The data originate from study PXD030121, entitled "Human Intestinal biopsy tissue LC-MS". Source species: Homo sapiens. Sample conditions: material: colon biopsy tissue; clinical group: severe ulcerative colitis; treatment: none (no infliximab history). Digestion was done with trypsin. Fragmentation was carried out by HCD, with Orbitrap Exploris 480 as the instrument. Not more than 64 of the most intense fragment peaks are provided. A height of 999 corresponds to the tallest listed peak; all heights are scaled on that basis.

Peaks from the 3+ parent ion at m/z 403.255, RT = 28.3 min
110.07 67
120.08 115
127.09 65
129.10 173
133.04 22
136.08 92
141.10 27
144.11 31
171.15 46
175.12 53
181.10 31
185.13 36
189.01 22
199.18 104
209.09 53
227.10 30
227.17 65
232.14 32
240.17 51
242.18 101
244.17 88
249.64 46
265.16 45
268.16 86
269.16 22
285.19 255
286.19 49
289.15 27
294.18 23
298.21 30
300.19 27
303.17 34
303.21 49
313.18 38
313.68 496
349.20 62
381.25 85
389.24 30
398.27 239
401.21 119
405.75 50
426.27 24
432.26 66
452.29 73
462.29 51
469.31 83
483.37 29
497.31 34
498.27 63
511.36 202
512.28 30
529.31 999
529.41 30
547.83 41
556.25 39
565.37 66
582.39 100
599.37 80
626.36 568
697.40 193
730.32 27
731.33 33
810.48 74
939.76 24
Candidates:
#1 IK[Carbamyl]IIAPPERK [65%]
#2 [Carbamyl]-IKIIAPPERK [25%]
The peaks do not settle the modification site.
Observed mass: 1206.743 Da
Assigned peaks for the leading candidate: 529.31 y4; 626.36 y5; 313.68 y5^2; 285.19 b2; 398.27 b3; 511.36 b4; 697.40 y6; 129.10 y1-18; 199.18 internal II-28; 582.39 b5; 268.16 b2-17; 381.25 b3-17; 469.31 internal K[Carbamyl]IIA; 810.48 y7; 432.26 y3; 565.37 b5-17; 227.17 internal II; 349.20 y6^2; 209.09 internal PE-18; 462.29 y8^2; 405.75 y7^2; 286.19 y2-17; 303.21 y2; 265.16 y4^2; 547.83 y9^2; 185.13 internal IA; 227.10 internal PE; 298.21 internal IIA; 512.28 y4-17; 483.37 a4